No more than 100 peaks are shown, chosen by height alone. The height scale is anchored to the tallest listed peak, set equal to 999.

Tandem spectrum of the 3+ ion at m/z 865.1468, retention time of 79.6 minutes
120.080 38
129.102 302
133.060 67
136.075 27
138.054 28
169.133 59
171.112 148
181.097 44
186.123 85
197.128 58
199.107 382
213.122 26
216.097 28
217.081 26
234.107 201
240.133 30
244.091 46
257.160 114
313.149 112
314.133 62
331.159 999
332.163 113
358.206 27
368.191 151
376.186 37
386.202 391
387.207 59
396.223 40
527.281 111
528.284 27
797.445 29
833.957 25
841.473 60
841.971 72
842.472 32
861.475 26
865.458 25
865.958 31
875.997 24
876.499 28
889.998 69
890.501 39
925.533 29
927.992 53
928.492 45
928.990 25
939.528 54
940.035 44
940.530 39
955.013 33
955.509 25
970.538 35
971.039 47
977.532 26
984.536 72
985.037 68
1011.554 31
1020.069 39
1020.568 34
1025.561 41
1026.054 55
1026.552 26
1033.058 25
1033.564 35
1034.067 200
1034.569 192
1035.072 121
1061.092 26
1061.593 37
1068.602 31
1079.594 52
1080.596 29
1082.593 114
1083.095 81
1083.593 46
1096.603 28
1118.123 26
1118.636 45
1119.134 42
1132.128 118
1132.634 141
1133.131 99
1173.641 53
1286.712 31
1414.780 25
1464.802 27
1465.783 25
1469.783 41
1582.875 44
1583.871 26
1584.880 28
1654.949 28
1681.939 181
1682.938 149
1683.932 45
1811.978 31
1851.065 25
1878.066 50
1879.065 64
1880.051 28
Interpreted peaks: 133.060 y1 +N, 234.107 y2 +T, 331.159 y3 +P, 527.281 y5 +PV, 257.160 b3 +AGK, 386.202 b4 +E, 1464.802 b13, 927.992 b16²⁺ +KFD, 984.536 b17²⁺ +L, 1034.067 b18²⁺ +V, 1082.593 b19²⁺ +P, 1132.128 b20²⁺ +V, 216.097 y2-H2O, 217.081 y2-NH3, 313.149 y3-H2O, 314.133 y3-NH3, 240.133 b3-NH3, 120.080 b3-H2O²⁺, 368.191 b4-H2O, 861.475 b15-H2O²⁺, 1025.561 b18-NH3²⁺, 358.206 a4, 169.133 internal-VP-CO, 171.112 internal-GL, 181.097 internal-PT-H2O, 186.123 internal-GK, 197.128 internal-VP, 199.107 internal-PT, 376.186 internal-FDL, 396.223 internal-PGLQ, 332.163 y3+i, 387.207 b4+i, 528.284 y5+i, 928.492 b16²⁺+i, 928.990 b16²⁺+2i, 985.037 b17²⁺+i, 1026.054 b18-NH3²⁺+i, 1026.552 b18-NH3²⁺+2i, 1034.569 b18²⁺+i, 1035.072 b18²⁺+2i, 1083.095 b19²⁺+i, 1083.593 b19²⁺+2i, 1132.634 b20²⁺+i, 1133.131 b20²⁺+2i
Peptide call: AGKEPGLQIWRVEKFDLVPVPTN (99%)
Mods: none; Formula: C120H189N31O33; Calculated monoisotopic mass: 2592.4064 Da; Error: +4.7 ppm; Matched intensity: 66%; Bonds covered: 10 of 22; Neutral mass: 2592.419 Da

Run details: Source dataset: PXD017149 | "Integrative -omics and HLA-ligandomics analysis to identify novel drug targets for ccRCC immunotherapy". The sample under study is from Homo sapiens. The sample: material: tumor tissue; clinical group: clear cell renal cell carcinoma; extract: HLA class II peptides (Tü39 and L243 immunoprecipitation). The peptides were not produced by a protease digestion step. Instrument = LTQ Orbitrap; fragmentation = HCD.